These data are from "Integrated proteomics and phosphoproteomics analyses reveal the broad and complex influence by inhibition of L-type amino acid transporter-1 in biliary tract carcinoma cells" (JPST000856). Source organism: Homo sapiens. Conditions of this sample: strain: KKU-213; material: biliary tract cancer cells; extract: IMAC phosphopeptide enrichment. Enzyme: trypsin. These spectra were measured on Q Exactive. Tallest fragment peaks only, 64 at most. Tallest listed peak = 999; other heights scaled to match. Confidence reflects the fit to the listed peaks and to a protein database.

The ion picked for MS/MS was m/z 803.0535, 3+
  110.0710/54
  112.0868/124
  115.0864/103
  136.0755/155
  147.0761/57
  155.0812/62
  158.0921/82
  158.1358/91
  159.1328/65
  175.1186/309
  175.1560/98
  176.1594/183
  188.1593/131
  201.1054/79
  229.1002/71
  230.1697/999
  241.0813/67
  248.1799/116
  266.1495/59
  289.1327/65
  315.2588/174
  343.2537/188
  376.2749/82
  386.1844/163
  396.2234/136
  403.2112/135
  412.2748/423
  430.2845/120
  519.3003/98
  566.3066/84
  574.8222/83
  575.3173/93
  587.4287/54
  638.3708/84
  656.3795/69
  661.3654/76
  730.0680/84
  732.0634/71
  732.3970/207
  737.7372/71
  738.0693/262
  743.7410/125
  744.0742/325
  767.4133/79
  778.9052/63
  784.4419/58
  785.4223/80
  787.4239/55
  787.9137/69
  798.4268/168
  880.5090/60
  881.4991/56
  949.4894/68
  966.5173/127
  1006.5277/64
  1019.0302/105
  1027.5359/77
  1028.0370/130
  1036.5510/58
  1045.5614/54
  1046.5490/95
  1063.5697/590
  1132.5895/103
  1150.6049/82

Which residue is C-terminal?
That is arginine (R).

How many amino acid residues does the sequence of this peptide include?
Its length is 18 residues.

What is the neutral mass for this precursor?
Evaluating 3 × (m/z − 1.00728) gives 2406.139 Da.

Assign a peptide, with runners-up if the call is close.
#1 (tmt)-IS(ph)PEERRS(ph)PPAPGLQPMR 0.99

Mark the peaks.
Imm-R-NH3 (112.0868); y1-NH3 (158.0921); y1 (175.1186); cleaved tag (230.1697); int PPA (266.1495); y2-NH3 (289.1327); a1 (315.2588); b1 (343.2537); y3-NH3 (386.1844); int PGLQ (396.2234); y3 (403.2112); b2-H3PO4 (412.2748); b4-H3PO4 (638.3708); b5-H3PO4 (767.4133); y14-H3PO4++ (787.4239); y7 (798.4268); y9-NH3 (949.4894); y9 (966.5173); y10-NH3 (1046.5490); y10 (1063.5697); y11-H3PO4 (1132.5895)

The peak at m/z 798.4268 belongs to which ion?
The ion observed at m/z 798.4268 is y7. It represents the last 7 residues (PGLQPMR), charge 1+.

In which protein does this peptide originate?
Fos-related antigen 2 (FOSL2, P15408), residues 193 to 210.

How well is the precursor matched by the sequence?
Expected m/z 803.0567; deviation -4.0 ppm.

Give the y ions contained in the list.
y1, y3, y7, y9 and y10.